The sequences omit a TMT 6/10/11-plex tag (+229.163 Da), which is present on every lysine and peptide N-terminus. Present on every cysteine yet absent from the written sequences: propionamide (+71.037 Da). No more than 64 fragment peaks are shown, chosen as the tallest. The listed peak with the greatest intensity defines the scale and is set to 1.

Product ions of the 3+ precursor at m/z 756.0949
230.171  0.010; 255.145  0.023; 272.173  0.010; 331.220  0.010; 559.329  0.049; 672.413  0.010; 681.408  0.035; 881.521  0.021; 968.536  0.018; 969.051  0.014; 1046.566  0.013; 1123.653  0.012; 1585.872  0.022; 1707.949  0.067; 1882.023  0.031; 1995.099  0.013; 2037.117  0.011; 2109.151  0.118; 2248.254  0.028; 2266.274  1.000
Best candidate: TLDISNNRLESLPAQLPR (prob. 0.99)
PTMs: only the fixed ones
Error: -0.7 ppm
From protein: Oligodendrocyte-myelin glycoprotein (Omg, Q63912)
Species: Mus musculus
Neutral mass: 2265.263 Da
Stretches of unproven order: L2-D3, S5-R8, L9-E10, S11-L12, P13-Q15, P17-R18
Fragment assignments: 272.173: y2 | 681.408: y6 | 881.521: y8 | 1123.653: y10 | 1707.949: y15 | 968.536: y17^2 | 331.220: b1 | 559.329: b3 | 672.413: b4 | 1585.872: b12 | 1882.023: b15 | 1995.099: b16 | 255.145: y2-NH3 | 2266.274: prec | 230.171: whole tag

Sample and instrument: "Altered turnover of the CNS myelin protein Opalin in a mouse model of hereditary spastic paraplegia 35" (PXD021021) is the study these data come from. The sample derives from Mus musculus. The study asks how loss of fatty acid 2-hydroxylase (FA2H), the cause of spastic paraplegia 35, changes the protein make-up of central nervous system myelin. Brain myelin from wild-type and FA2H knockout mice aged 6, 13 and 17 months was compared by TMT-labelled quantitative proteomics. Experimental condition: material: brain myelin; mixed conditions: wild type and FA2H knockout at 6, 13 and 17 months. Enzyme: trypsin. Note that the instrument was LTQ Orbitrap Velos. The peak lists were processed by MaxQuant, which moves fragments of known charge to their 1+ m/z.